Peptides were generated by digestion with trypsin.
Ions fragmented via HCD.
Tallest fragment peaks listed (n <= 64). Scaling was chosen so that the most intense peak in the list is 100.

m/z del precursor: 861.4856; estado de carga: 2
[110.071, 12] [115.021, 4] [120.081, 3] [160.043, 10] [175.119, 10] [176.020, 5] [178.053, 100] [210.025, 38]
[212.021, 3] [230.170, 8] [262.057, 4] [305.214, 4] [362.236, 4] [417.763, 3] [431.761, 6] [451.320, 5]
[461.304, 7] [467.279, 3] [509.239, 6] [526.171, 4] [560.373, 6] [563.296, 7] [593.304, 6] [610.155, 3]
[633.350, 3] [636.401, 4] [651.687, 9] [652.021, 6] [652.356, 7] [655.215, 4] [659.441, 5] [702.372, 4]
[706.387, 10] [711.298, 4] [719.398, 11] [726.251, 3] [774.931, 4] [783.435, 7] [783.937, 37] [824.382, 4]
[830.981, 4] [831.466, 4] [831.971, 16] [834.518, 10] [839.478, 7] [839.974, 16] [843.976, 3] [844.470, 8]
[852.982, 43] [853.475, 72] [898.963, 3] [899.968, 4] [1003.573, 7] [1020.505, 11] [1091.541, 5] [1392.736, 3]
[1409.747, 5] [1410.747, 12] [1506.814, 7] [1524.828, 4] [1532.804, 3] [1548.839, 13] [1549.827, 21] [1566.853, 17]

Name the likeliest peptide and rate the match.
(tmtpro)-GVVVATGDRTVMGR
Match confidence: 0.99
Other candidates: nothing close

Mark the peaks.
175.119 (y1), 305.214 (tag ion), 362.236 (b1), 461.304 (b2), 560.373 (b3), 563.296 (y5), 659.441 (b4), 702.372 (y6-NH3), 719.398 (y6), 1003.573 (b8)

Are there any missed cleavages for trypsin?
1, on the C-terminal side of R9.

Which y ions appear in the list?
y1, y5 and y6.

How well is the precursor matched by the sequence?
That is an error of -0.7 ppm, since the calculated m/z is 861.4862.